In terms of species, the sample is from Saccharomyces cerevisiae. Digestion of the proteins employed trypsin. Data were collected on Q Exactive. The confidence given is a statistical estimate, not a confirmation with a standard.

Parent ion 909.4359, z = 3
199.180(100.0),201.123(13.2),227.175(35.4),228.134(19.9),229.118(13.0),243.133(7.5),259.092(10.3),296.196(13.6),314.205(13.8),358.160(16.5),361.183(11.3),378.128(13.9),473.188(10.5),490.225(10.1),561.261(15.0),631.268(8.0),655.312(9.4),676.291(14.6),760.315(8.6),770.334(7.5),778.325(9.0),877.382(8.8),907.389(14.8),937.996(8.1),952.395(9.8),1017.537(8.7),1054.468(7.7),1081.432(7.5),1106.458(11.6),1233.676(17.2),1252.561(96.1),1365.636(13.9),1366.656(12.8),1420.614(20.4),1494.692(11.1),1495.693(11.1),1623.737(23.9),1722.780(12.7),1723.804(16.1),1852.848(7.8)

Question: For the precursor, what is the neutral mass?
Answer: In daltons, 2725.286, from (m/z − 1.00728) × 3.

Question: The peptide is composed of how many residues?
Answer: Peptide length = 23 residues.

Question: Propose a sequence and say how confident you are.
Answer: LISAFDDLEVEELPTFHDYDMVK, 99%

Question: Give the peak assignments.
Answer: 199.18 -> a2; 201.12 -> internal IS; 227.18 -> b2; 229.12 -> internal DL; 243.13 -> internal LE; 259.09 -> internal EE; 296.20 -> b3-H2O; 314.21 -> b3; 358.16 -> internal DLE; 378.13 -> internal FDD; 473.19 -> internal DDLE; 655.31 -> y5; 770.33 -> y6; 907.39 -> y7; 1054.47 -> y8; 1252.56 -> y10; 1365.64 -> y11; 1494.69 -> y12; 1495.69 -> y12 13C; 1623.74 -> y13; 1722.78 -> y14

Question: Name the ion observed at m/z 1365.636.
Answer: m/z 1365.636 is due to y11, that is, the last 11 residues (LPTFHDYDMVK), charge 1+.

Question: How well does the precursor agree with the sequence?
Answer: The calculated value is m/z 909.4350, and the resulting error is +0.9 ppm.

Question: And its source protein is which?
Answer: Exosome complex component RRP42 (RRP42, Q12277), residues 157 to 179.

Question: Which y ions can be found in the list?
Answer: y5, y6, y7, y8, y10, y11, y12, y13 and y14.